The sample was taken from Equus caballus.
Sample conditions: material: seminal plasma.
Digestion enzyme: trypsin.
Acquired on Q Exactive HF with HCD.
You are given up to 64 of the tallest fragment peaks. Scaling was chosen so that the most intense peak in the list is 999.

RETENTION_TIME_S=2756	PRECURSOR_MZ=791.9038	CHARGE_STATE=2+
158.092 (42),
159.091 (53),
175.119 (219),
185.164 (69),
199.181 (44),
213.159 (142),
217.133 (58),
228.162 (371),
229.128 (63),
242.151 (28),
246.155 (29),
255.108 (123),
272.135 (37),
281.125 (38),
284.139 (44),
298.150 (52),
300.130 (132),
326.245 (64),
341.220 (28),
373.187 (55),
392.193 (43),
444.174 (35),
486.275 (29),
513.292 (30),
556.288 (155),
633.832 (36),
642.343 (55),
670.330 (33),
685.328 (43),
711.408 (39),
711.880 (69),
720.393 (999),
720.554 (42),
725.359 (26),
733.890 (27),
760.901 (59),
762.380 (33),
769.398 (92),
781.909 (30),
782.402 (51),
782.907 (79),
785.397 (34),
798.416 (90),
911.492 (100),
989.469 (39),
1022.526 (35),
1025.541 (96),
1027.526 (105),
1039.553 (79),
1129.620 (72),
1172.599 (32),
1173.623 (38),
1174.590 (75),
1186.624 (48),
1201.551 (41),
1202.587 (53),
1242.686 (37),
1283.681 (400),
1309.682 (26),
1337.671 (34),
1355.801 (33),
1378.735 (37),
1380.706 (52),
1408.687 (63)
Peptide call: [+27.9949]-DRPFQLLEFYAR
Confidence: 0.85
Lower-ranked matches: -
Theoretical neutral mass: 1581.7940 Da
Error: -0.6 ppm
Matched intensity: 60%
Cleavages seen: 11 of 11
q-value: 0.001
Neutral mass: 1581.793 Da
Order not fixed by the main ion series: none
Explained peaks:
175.119  y1
246.155  y2
556.288  y4
685.328  y5
798.416  y6
911.492  y7
1039.553  y8
1186.624  y9
1283.681  y10
642.343  y10++
720.393  y11++
300.130  b2
785.397  b6
1027.526  b8
1174.590  b9
1337.671  b10
1408.687  b11
158.092  y1-NH3
229.128  y2-NH3
392.193  y3-NH3
1022.526  y8-NH3
633.832  y10-NH3++
711.880  y11-NH3++
272.135  a2
782.907  precursor-H2O++
242.151  internal QL
373.187  internal PFQ
486.275  internal PFQL